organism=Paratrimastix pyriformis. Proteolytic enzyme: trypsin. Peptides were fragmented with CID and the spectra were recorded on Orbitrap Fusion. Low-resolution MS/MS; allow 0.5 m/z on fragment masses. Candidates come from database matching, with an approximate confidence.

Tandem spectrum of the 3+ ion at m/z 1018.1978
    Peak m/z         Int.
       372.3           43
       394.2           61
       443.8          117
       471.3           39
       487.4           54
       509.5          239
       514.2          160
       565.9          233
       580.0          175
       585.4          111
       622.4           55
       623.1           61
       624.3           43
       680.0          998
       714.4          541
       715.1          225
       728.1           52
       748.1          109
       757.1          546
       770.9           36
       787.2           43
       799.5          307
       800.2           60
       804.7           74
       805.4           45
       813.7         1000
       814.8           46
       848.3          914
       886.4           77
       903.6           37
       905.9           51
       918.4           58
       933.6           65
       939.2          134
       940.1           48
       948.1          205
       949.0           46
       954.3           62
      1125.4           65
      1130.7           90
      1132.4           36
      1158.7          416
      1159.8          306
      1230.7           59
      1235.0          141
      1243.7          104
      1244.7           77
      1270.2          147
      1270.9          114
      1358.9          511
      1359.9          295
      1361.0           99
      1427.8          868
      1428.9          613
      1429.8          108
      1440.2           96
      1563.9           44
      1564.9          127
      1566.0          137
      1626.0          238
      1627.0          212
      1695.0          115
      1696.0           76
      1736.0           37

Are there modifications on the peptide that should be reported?
Yes, this peptide carries a TMT 6/10/11-plex tag on the N-terminus.

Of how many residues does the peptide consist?
25 residues long.

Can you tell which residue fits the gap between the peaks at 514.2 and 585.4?
The gap equals 71.2 and corresponds to alanine (A), which has a residue mass of 71.0.

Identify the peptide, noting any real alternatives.
[+229.1629]-EQHYVMILDPGIPTAPQQGYAPLER
ID confidence: 99%

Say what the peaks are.
443.8,b5++
487.4,b2
509.5,b6++
514.2,y4
565.9,b7++
580.0,y10++
585.4,y5
622.4,b8++
680.0,b9++
714.4,y13++
748.1,b11-H2O++
757.1,b11++
770.9,y14++
799.5,y15++
804.7,b12-H2O++
813.7,b12++
848.3,y16++
903.6,b14-H2O++
933.6,y8
939.2,b15-H2O++
948.1,b15++
1130.7,b7
1158.7,y10
1159.8,y10 iso1
1235.0,b20++
1243.7,b8
1244.7,b8 iso1
1270.2,b21++
1358.9,b9
1359.9,b9 iso1
1427.8,y13
1428.9,y13 iso1
1440.2,b24++
1626.0,b12
1627.0,b12 iso1
1695.0,y16
1696.0,y16 iso1

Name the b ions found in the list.
b2, b5, b6, b7, b8, b9, b11, b12, b15, b20, b21 and b24.

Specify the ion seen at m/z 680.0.
At m/z 680.0 the ion is b9++, which denotes the first 9 residues (EQHYVMILD), charge 2+.